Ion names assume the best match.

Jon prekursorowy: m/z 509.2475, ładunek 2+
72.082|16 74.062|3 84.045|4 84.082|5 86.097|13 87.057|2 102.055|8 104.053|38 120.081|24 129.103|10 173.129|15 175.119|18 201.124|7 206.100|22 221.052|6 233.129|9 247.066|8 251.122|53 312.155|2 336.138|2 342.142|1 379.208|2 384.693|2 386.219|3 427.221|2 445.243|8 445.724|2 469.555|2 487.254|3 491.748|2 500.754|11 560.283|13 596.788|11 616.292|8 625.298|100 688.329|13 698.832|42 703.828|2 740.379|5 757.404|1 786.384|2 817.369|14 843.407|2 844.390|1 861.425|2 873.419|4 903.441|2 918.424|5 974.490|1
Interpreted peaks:
V immonium: 72.082
a2: 173.129
y7: 817.369
y6: 688.329
E immonium: 102.055
y3: 445.243
b2: 201.124
y8: 918.424
E-H2O immonium: 84.045
b3-H2O: 312.155
Top hit: VTEGGEPYR[+10.0083]
Confidence: 0.70

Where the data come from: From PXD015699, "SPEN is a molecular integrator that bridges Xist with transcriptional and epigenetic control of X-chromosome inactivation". Taxon: Mus musculus. Sample details: material: nuclear extract; extract: GFP-trap immunoprecipitate. Enzymatic digestion was performed using trypsin. The fragmentation method was HCD, and the measurements were made on Q Exactive HF-X.